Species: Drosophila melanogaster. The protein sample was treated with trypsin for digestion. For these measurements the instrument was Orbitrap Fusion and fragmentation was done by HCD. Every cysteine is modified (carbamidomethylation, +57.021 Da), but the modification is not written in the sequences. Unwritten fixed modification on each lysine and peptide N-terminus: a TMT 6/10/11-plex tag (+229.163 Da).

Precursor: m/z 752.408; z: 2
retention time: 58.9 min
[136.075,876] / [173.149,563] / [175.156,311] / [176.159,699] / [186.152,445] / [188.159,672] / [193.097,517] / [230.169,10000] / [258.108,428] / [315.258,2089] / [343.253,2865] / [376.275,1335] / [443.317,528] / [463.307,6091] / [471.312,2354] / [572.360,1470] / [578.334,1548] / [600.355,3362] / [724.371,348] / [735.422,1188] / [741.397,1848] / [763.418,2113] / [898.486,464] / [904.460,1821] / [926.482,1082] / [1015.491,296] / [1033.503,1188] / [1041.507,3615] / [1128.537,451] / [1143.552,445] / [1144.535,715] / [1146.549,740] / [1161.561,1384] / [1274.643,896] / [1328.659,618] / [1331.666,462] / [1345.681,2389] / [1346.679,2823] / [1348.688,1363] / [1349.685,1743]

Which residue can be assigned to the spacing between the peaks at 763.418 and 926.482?
It works out to 163.064, which fits tyrosine (Y) (residue mass 163.063).

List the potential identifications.
1. LQEYYDSK	99%

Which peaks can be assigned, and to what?
* 376.28 = y1
* 463.31 = y2
* 578.33 = y3
* 741.40 = y4
* 904.46 = y5
* 1033.50 = y6
* 1161.56 = y7
* 343.25 = b1
* 471.31 = b2
* 600.36 = b3
* 763.42 = b4
* 926.48 = b5
* 1041.51 = b6
* 1128.54 = b7
* 724.37 = y4-NH3
* 1015.49 = y6-H2O
* 1143.55 = y7-H2O
* 1144.54 = y7-NH3
* 315.26 = a1
* 443.32 = a2
* 572.36 = a3
* 735.42 = a4
* 898.49 = a5
* 258.11 = int(QE)
* 136.08 = immonium Y
* 230.17 = cleaved tag

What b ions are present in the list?
b1, b2, b3, b4, b5, b6 and b7.

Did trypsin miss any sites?
No missed cleavages.

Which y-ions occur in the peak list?
y1, y2, y3, y4, y5, y6 and y7.